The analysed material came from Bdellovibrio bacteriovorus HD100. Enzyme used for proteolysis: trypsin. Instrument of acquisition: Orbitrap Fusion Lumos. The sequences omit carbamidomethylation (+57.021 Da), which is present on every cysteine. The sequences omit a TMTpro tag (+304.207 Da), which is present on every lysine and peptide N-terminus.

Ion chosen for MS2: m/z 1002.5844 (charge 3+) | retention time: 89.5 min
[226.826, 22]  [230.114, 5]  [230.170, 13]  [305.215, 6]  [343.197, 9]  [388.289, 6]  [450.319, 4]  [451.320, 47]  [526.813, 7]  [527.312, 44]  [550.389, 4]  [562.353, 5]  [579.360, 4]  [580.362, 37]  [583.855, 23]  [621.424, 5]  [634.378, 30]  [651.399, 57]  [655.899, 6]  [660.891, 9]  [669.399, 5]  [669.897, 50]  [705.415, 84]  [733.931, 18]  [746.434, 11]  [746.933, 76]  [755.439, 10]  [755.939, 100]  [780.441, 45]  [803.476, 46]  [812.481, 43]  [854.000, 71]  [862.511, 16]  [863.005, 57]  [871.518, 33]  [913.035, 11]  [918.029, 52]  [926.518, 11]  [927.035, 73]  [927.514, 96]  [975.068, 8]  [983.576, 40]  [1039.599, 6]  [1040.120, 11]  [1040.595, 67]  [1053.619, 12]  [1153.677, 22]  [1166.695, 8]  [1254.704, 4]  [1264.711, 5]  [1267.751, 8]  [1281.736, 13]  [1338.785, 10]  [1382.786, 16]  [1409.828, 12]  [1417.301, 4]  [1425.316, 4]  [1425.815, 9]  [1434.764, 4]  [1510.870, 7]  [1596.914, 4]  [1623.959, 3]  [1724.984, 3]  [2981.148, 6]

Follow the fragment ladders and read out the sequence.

Precursor m/z 1002.5844, charge 3+, neutral mass 3004.731 Da.

From a start of water plus a proton (19.018), the y ions read from the C-terminal end:
y1 451.320: +432.302 = K(+304.21)
y2 580.362: +129.042 = E
y3 651.399: +71.037 = A
y4 780.441: +129.042 = E
y5 927.514: +147.073 = F
y6 1040.595: +113.081 = L/I
y7 1153.677: +113.082 = L/I
y8 1281.736: +128.059 = Q
y9 1382.786: +101.050 = T
y11 1596.914: +214.128 = a gap, perhaps L/I + T
Beyond the last y ion, up to the whole peptide (MH+): 1408.82 = an open gap

The b-ion series, read from the N-terminus, with a start of 1.007 (one proton):
b 1053.619: +1052.612 = an open gap
b 1166.695: +113.076 = L/I
b 1267.751: +101.056 = T
b 1338.785: +71.034 = A
b 1409.828: +71.043 = A
b 1510.870: +101.042 = T
b 1623.959: +113.089 = L/I

Putting the steps together: [gap 1052.612]LTAATLTQLLFEAEK. This is not a full sequence. I and L are not distinguished.

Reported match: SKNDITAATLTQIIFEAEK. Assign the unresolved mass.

1052.612 Da is [+304.2071]-SK[+304.2071]ND, whose residues add up to 1052.611.
Peptide mass: 3004.727 Da (calculated).

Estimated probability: 99%
Peak labels:
451.32,y1
580.36,y2
651.40,y3
780.44,y4
927.51,y5
1040.60,y6
1153.68,y7
1281.74,y8
1382.79,y9
1596.91,y11
1053.62,b4
527.31,b4^2+
1166.70,b5
583.86,b5^2+
1267.75,b6
634.38,b6^2+
1338.79,b7
669.90,b7^2+
1409.83,b8
705.42,b8^2+
1510.87,b9
755.94,b9^2+
1623.96,b10
812.48,b10^2+
863.01,b11^2+
927.04,b12^2+
983.58,b13^2+
1040.12,b14^2+
562.35,y2-H2O
1264.71,y8-NH3
660.89,b7-H2O^2+
746.93,b9-H2O^2+
803.48,b10-H2O^2+
854.00,b11-H2O^2+
918.03,b12-H2O^2+
975.07,b13-NH3^2+
230.11,TQ internal
343.20,LTQ internal
305.22,tag ion